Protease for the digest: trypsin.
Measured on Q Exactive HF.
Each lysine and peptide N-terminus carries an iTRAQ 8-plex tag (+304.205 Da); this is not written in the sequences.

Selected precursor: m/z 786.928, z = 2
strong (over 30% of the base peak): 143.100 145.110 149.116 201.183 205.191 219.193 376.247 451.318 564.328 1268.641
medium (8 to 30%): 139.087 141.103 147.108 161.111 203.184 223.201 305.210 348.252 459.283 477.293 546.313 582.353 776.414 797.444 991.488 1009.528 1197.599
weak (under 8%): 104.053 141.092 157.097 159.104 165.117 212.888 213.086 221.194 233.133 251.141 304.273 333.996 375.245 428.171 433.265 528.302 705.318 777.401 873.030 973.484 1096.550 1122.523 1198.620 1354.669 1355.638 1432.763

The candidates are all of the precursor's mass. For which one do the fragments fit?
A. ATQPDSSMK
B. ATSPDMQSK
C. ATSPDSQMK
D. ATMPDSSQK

The answer is C. Compare the matched b and y ions: 8 for A, 10 for B, 12 for C and 6 for D.

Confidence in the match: 99%
Assignments: b1 at 376.247, y1 at 451.318, b3 at 564.328, y6 at 1009.528, whole tag at 305.210, y4 at 797.444, b2 at 477.293, b5 at 776.414, b3-H2O at 546.313, y8 at 1197.599, y2 at 582.353, b7 at 991.488, b2-H2O at 459.283, a1 at 348.252, y7 at 1096.550, b7-H2O at 973.484, b8 at 1122.523, internal-PDSQ at 428.171, imm. M at 104.053